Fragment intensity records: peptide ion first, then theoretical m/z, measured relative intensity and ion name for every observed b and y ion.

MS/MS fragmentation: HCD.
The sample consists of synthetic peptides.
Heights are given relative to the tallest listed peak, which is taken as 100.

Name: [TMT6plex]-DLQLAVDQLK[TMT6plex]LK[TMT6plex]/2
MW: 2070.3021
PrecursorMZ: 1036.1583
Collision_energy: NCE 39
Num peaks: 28
345.20 85 b1
376.28 99 y1
458.28 47 b2
489.36 31 y2
586.34 100 b3
601.90 4 y6++
651.43 3 y7++
686.95 4 y8++
699.42 47 b4
743.49 5 y9++
770.46 50 b5
791.98 17 b10++
807.52 4 y10++
846.62 26 y3
848.52 4 b11++
864.06 8 y11++
869.53 16 b6
959.70 12 y4
984.56 28 b7
1087.76 24 y5
1112.61 9 b8
1202.79 17 y6
1225.70 6 b9
1301.86 10 y7
1372.89 12 y8
1485.98 6 y9
1582.96 3 b10
1727.12 2 y11

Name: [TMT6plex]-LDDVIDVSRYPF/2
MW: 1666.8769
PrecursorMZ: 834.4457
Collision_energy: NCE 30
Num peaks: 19
263.14 47 y2
343.25 29 b1
426.20 8 y3
458.28 48 b2
573.31 97 b3
621.85 82 b9++
669.34 7 y5
672.38 23 b4
703.38 47 b10++
751.91 8 b11++
768.40 100 y6
785.46 22 b5
883.43 17 y7
900.49 100 b6
996.51 13 y8
999.56 13 b7
1095.58 44 y9
1210.61 18 y10
1325.64 10 y11

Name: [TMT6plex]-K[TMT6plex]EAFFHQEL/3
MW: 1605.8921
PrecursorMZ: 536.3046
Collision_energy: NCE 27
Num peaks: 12
132.10 7 y1
261.14 2 y2
358.74 4 b2++
389.20 9 y3
394.26 2 b3++
467.79 9 b4++
526.26 4 y4
541.33 48 b5++
609.86 100 b6++
673.88 16 b7++
738.41 2 b8++
1081.64 4 b5